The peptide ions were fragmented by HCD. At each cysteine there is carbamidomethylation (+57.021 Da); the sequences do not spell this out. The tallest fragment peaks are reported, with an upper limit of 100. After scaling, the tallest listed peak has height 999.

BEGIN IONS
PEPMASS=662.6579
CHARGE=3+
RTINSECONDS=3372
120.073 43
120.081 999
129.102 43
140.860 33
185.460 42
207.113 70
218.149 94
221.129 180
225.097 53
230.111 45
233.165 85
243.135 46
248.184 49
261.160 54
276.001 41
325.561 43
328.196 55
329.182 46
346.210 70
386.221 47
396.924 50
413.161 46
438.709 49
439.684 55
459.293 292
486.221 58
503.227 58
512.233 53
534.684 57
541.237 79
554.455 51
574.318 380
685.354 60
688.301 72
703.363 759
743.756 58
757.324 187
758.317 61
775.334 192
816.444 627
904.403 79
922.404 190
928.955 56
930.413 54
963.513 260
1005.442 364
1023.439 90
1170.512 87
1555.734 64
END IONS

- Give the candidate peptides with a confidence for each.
  TQSHSFSFTFLEDLQAK
Chance of being right: 0.99

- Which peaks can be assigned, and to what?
  * 218.15 = y2
* 346.21 = y3
* 459.29 = y4
* 574.32 = y5
* 703.36 = y6
* 816.44 = y7
* 963.51 = y8
* 230.11 = b2
* 541.24 = b5
* 688.30 = b6
* 775.33 = b7
* 922.40 = b8
* 1023.44 = b9
* 512.23 = b9++
* 1170.51 = b10
* 129.10 = y1-H2O
* 328.20 = y3-H2O
* 329.18 = y3-NH3
* 685.35 = y6-H2O
* 757.32 = b7-H2O
* 758.32 = b7-NH3
* 904.40 = b8-H2O
* 1005.44 = b9-H2O
* 503.23 = b9-H2O++
* 225.10 = int(SH)
* 233.17 = int(FL-CO)
* 243.14 = int(LE)
* 261.16 = int(FL)
* 486.22 = int(EDLQ)
* 120.08 = Imm-F

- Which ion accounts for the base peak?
  The ion Imm-F gives the peak at m/z 120.081; it corresponds to the immonium ion of phenylalanine.

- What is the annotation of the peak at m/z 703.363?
  What appears at m/z 703.363 is y6, namely the last 6 residues (EDLQAK), charge 1+.

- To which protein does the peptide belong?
  Serpin B13 (SERPINB13, Q9UIV8), residues 215 to 231.

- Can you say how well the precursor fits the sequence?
  We calculate m/z 662.6583, so the error is -0.6 ppm.